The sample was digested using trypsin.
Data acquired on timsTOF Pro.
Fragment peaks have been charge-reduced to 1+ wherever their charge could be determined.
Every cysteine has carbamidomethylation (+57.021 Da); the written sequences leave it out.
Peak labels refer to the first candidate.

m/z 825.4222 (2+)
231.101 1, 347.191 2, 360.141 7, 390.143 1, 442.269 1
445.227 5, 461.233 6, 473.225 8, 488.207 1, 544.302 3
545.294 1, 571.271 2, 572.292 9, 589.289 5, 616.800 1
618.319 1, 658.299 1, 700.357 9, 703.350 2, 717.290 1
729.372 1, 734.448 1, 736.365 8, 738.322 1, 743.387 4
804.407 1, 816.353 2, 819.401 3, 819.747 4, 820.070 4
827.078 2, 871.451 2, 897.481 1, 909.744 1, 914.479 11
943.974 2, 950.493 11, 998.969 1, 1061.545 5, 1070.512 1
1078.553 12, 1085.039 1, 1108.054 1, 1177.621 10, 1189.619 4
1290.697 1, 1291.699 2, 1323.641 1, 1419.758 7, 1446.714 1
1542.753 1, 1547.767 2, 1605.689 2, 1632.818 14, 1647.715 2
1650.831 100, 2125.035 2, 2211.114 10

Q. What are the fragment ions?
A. y5+ (461.233), y6+ (589.289), y7+ (736.365), y8+ (950.493), y9+ (1078.553), y10+ (1177.621), y11+ (1290.697), y12+ (1419.758), b2+ (231.101), b3+ (360.141), b4+ (473.225), b5+ (572.292), b6+ (700.357), b7+ (914.479), b8+ (1061.545), b9+ (1189.619), b12+ (1446.714), a4+ (445.227), a5+ (544.302), int. VQK[hydroxyisobutyryl] (442.269)

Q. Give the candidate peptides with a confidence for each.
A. TEEIVQK[hydroxyisobutyryl]FQEGAGK
Match confidence: probable, 90%
Next best: nothing close